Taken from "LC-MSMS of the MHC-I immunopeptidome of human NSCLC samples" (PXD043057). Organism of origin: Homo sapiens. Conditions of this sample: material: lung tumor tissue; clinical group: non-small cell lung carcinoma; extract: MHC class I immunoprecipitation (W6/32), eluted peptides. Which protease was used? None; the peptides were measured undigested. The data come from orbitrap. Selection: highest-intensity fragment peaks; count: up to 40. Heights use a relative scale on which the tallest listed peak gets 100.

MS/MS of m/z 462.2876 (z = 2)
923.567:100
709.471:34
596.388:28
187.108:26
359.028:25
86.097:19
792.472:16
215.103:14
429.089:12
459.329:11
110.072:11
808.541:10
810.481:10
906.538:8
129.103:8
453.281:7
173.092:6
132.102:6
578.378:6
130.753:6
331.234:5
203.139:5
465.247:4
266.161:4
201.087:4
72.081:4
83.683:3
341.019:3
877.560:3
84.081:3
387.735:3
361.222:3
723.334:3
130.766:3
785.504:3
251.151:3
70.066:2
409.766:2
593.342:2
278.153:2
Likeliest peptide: DVLHKKAL (99%)
Modified residues: none | Elemental formula: C42H74N12O11 | Theoretical neutral mass: 922.5600 Da | Error: +0.7 ppm | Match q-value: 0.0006 | Measured neutral mass: 922.561 Da | Order not fixed by the main ion series: none
Peak annotations: 72.081 imm(V) | 84.081 imm(K-17) | 86.097 imm(L/I) | 110.072 imm(H) | 132.102 y1 | 187.108 a2 | 203.139 y2 | 215.103 b2 | 251.151 int(LH) | 266.161 int(HK) | 331.234 y3 | 361.222 b6^2+ | 387.735 b7-18^2+ | 453.281 precursor-18^2+ | 459.329 y4 | 465.247 b4 | 593.342 b5 | 596.388 y5 | 709.471 y6 | 792.472 b7 | 808.541 y7 | 923.567 precursor